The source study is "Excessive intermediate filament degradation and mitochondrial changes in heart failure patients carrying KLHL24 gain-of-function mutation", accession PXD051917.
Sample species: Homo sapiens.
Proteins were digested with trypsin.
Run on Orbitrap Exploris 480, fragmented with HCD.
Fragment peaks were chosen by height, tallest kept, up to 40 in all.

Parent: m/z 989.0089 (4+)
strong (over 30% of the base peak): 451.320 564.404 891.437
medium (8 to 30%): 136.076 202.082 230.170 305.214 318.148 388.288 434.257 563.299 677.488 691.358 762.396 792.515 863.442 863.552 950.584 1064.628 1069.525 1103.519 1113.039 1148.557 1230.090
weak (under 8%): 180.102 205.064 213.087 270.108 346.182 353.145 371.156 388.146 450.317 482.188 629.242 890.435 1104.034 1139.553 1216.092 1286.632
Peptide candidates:
- (+304.21)-EEQAEPDGTEEADK(+304.21)SAYLM(+15.99)GLNSADLLK(+304.21): very strong, 99%
Elemental formula: C151[13C]21H277N35[15N]6O61S
Calculated mass: 3952.0081 Da
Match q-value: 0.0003
Organism: Homo sapiens
Observed mass: 3952.006 Da
Peak assignments: {"Y immonium": 136.08, "int(NS)": 202.08, "int(M(+15.99)G)": 205.06, "int(PD)": 213.09, "int(PDG)": 270.11, "tag ion": 305.21, "int(LM(+15.99)G)": 318.15, "int(PDGT)": 371.16, "int(NSAD)": 388.15, "b(1)": 434.26, "y(1)": 451.32, "b(2)": 563.30, "y(2)": 564.40, "int(PDGTEE)": 629.24, "y(3)": 677.49, "b(3)": 691.36, "b(4)": 762.40, "y(4)": 792.52, "a(5)": 863.44, "y(5)": 863.55, "b(5)": 891.44, "y(6)": 950.58, "y(7)": 1064.63, "b(14)++": 1069.53, "b(7)": 1103.52, "b(15)-H2O++": 1104.03, "b(15)++": 1113.04, "b(16)-H2O++": 1139.55, "b(16)++": 1148.56, "b(17)++": 1230.09, "b(18)++": 1286.63}